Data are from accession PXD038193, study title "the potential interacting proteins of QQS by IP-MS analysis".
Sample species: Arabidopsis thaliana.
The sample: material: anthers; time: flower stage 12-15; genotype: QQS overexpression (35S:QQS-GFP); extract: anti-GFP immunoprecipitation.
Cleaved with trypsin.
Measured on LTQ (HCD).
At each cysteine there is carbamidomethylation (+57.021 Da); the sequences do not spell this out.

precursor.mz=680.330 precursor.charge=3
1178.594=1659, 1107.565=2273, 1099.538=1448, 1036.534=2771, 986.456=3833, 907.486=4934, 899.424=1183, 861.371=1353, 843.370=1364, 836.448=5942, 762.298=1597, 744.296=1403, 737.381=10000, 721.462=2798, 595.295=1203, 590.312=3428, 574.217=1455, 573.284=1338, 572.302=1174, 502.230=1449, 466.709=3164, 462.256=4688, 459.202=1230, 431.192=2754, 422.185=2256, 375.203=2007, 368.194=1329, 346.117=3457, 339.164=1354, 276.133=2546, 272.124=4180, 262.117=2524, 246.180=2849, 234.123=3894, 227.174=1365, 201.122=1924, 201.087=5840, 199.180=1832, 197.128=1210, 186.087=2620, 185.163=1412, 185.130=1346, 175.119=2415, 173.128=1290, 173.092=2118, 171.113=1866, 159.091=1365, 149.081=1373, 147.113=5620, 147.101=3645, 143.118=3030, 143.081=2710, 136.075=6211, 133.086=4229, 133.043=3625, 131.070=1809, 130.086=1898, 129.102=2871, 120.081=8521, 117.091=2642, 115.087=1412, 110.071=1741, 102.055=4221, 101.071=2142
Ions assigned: 101.071 [imm(Q)] | 102.055 [imm(E)] | 115.087 [AA-CO internal] | 120.081 [imm(F)] | 129.102 [y1-H2O] | 130.086 [y1-NH3] | 133.043 [imm(C(cam))] | 143.081 [AA internal] | 143.118 [VA-CO internal] | 147.113 [y1] | 171.113 [VA internal] | 173.092 [AE-CO internal] | 173.128 [TV-CO internal] | 186.087 [b2] | 201.087 [AE internal] | 201.122 [TV internal] | 246.180 [y2] | 272.124 [AAE internal] | 276.133 [FQ internal] | 346.117 [b3] | 459.202 [b4] | 462.256 [y4] | 572.302 [y5-H2O] | 573.284 [y5-NH3] | 590.312 [y5] | 737.381 [y6] | 744.296 [b7-H2O] | 762.298 [b7] | 836.448 [y7] | 843.370 [b8-H2O] | 861.371 [b8] | 907.486 [y8] | 1036.534 [y9] | 1107.565 [y10] | 1178.594 [y11]
Proposed peptides: {"ANCIDSTVAAEAVFQSEVK": "high, 99%"}
Elemental formula: C86H139N23O32S | Monoisotopic mass: 2037.9677 Da | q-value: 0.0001 | Residues whose order the peaks leave open: A1-N2, D5-T7, S16-E17
Another precursor seems to contribute: NFISDDTFFVR (2+), giving 175.119 [y1] | 262.117 [b2] | 375.203 [b3] | 899.424 [y7] | 986.456 [y8] | 1099.538 [y9]